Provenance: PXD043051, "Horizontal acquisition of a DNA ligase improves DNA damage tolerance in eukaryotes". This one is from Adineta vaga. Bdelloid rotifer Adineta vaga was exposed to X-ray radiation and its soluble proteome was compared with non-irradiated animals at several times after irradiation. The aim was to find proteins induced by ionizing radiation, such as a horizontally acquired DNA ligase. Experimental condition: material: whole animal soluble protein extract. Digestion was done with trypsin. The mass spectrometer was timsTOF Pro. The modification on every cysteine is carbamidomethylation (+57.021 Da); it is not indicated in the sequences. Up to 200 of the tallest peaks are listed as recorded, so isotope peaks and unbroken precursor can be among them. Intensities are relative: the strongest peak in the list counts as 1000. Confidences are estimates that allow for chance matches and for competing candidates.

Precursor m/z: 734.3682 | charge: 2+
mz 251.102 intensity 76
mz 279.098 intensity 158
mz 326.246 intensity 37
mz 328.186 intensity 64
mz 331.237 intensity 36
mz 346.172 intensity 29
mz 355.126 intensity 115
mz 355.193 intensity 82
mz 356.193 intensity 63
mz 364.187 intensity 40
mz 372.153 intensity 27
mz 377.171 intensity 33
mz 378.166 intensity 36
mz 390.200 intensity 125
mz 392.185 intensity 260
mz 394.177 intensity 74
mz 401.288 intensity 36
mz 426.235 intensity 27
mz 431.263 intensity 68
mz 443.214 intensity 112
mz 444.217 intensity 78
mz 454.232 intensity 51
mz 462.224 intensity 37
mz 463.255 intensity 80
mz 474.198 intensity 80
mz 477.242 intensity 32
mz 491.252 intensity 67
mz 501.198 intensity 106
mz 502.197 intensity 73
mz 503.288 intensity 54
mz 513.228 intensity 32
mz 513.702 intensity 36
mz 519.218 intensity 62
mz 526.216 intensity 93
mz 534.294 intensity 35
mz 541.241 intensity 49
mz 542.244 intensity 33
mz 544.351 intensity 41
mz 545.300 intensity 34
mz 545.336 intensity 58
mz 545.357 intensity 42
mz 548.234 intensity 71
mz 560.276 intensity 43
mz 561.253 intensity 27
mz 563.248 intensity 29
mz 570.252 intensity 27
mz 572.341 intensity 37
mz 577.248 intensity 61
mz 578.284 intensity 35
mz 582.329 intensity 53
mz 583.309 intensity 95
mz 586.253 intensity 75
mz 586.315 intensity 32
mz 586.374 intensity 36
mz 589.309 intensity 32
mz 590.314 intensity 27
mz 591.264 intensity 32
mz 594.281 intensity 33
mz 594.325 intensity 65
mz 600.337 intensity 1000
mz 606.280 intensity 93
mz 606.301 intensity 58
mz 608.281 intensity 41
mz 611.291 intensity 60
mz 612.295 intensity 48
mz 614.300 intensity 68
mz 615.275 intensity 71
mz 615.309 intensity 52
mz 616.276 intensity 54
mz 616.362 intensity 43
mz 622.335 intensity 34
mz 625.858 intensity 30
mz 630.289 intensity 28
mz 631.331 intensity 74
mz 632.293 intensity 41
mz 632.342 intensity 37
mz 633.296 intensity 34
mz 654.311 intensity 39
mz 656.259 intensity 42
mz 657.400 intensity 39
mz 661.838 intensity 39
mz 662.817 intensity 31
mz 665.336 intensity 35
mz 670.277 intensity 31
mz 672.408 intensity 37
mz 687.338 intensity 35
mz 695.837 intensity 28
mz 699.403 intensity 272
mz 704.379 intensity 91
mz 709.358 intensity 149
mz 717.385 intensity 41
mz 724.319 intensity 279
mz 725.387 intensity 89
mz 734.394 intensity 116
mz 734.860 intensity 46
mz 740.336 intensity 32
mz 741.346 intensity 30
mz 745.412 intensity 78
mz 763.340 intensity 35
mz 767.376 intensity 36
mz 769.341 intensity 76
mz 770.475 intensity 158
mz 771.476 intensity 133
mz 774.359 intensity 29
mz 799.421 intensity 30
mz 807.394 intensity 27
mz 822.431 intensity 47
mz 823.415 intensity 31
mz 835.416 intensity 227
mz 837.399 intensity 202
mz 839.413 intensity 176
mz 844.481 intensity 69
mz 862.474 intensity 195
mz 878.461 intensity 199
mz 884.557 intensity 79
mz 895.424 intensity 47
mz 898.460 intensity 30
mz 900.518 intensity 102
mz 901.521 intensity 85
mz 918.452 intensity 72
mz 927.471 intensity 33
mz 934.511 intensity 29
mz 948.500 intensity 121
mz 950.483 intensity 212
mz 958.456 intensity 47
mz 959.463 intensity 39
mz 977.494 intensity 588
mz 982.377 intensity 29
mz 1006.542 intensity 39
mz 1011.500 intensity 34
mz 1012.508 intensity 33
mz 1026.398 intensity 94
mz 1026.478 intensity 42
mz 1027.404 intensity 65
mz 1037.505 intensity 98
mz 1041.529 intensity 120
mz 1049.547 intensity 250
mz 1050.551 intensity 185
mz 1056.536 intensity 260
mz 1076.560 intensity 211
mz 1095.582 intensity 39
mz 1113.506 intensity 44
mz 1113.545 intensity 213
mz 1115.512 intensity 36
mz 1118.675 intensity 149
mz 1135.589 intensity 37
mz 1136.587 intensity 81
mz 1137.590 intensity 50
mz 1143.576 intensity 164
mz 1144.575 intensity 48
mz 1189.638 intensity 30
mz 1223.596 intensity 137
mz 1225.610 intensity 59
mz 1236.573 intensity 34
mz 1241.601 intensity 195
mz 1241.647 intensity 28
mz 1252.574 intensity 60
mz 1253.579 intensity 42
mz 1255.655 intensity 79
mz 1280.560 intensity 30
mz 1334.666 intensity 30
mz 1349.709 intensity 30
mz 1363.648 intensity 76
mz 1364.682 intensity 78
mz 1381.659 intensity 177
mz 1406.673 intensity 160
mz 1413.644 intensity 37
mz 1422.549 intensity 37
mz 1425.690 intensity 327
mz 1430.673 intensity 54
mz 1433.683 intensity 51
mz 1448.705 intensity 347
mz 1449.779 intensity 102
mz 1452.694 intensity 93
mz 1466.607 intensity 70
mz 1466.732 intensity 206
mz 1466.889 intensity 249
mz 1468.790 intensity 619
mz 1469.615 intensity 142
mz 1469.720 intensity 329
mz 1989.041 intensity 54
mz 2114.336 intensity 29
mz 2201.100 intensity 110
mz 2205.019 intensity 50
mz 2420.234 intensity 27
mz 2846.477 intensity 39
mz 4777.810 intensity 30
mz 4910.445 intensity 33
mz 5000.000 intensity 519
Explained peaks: 390.200 [y3], 503.288 [y4], 600.337 [y5], 699.403 [y6], 862.474 [y7], 977.494 [y8], 1076.560 [y9], 1189.638 [y10], 279.098 [b2], 392.185 [b3], 491.252 [b4], 606.280 [b5], 769.341 [b6], 582.329 [y5-H2O], 583.309 [y5-NH3], 586.315 [y10-H2O²⁺], 251.102 [a2], 364.187 [a3], 463.255 [a4], 578.284 [a5], 741.346 [a6], 328.186 [internal DLV], 378.166 [internal VDY], 443.214 [internal DLVD], 454.232 [internal PLNE]
First choice: YDLVDYVPLNEK (confidence 0.99)
Elemental formula: C68H102N14O22
Calculated mass: 1466.7293 Da
Measured neutral mass: 1466.722 Da
Stretches of unproven order: Y1-D2, N10-K12